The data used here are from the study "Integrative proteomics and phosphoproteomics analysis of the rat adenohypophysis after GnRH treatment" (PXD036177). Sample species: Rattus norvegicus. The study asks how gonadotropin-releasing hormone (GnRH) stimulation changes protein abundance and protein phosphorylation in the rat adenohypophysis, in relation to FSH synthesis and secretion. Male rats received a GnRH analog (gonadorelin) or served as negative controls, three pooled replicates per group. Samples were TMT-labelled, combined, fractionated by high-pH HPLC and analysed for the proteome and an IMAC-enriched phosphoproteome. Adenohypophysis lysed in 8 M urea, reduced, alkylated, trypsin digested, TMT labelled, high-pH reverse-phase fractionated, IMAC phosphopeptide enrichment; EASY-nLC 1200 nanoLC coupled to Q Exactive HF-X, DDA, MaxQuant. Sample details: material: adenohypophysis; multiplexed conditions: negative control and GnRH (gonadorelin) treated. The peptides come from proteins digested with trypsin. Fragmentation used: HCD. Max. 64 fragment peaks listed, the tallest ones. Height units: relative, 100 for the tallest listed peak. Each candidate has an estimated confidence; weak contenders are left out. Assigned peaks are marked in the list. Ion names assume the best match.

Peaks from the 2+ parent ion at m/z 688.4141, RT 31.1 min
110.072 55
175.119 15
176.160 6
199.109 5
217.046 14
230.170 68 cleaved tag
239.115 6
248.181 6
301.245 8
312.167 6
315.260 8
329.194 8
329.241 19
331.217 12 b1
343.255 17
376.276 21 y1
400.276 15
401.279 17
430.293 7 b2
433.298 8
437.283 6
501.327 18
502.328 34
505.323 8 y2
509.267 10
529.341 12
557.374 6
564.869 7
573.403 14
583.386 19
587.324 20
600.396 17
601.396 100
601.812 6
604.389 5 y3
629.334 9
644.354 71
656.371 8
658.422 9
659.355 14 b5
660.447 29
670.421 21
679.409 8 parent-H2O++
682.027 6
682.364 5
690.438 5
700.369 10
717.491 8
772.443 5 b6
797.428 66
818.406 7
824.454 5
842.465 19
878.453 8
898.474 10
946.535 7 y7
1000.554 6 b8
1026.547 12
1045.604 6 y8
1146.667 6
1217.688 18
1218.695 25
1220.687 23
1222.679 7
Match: (+229.16)-TVGGDLVEK(+229.16) [strong]
Monoisotopic mass: 1374.8124 Da; Precursor error: +0.9 ppm; Intensity explained: 16%; Backbone bonds with an ion: 6 of 8; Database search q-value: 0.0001; Organism: Rattus norvegicus; Residues the ladder does not order: G3-D5
Apparently also in the isolation window: (+229.16)-IWDPTPSHTPAGAATPGR [z=3] - y1 175.119, y3 329.194, y7 629.334, y9 797.428, b5 842.465, y10 898.474, b7 1026.547